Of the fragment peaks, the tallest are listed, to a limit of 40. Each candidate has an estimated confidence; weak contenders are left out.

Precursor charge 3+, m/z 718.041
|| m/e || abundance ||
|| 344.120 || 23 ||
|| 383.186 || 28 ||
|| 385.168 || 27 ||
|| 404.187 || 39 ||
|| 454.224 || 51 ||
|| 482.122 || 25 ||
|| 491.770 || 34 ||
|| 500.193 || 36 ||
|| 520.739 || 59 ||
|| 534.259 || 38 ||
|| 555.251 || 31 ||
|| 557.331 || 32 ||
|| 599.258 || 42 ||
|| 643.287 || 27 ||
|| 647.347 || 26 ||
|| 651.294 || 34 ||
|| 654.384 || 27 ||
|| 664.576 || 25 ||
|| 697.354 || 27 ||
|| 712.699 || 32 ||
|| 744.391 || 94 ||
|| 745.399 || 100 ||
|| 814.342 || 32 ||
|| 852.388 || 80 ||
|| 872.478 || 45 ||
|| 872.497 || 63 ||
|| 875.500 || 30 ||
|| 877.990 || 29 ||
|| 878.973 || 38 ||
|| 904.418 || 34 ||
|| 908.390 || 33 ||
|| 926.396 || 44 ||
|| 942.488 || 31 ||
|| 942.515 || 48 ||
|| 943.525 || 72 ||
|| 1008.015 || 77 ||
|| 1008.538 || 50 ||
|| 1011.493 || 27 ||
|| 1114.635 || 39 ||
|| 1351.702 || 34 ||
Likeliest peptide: HMETVVDNLLQKPLPFDR
ID confidence: probable
Matched intensity: 31%
Cleavages seen: 9 of 17
Termini: one end was not made by the enzyme
Residues whose order the peaks leave open: T4-N8, L10-Q11, P15-R18
Annotation:
744.391	y6
1008.015	y17++
872.497	y7
942.515	y16++
926.396	b8
534.259	y4
491.770	y8-H2O++
908.390	b8-H2O
557.331	y9++
877.990	y15++
647.347	y5

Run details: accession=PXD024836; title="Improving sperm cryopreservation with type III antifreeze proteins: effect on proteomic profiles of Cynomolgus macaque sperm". The sample: organism: Macaca fascicularis; material: sperm. The enzyme used for digestion was trypsin. Measured on timsTOF Pro.